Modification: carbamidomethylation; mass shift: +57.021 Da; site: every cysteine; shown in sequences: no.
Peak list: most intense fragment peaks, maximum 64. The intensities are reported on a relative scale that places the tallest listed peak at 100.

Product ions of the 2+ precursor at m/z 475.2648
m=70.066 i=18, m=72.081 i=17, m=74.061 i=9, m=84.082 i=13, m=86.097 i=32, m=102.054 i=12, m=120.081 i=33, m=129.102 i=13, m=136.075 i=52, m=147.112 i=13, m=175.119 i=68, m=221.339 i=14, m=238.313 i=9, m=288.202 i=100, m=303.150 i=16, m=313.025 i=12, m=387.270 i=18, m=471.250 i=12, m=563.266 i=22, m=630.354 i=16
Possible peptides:
* YRQDLVR | likely
Identified fragments: imm. V 72.081, imm. L/I 86.097, imm. Y 136.075, y1 175.119, b2-NH3 303.150, y3 387.270, b4 563.266, y5 630.354

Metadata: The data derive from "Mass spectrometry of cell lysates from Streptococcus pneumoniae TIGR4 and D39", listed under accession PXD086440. Organisms in this study: Streptococcus pneumoniae TIGR4 and Streptococcus pneumoniae D39. Conditions of this sample: strain: D39; genotype: wild type; material: cell lysate; extract: size-exclusion fractions 4-5, >10 kDa, SDS-PAGE band. Digestion was done with trypsin. Measurements were performed with Q Exactive HF as the instrument.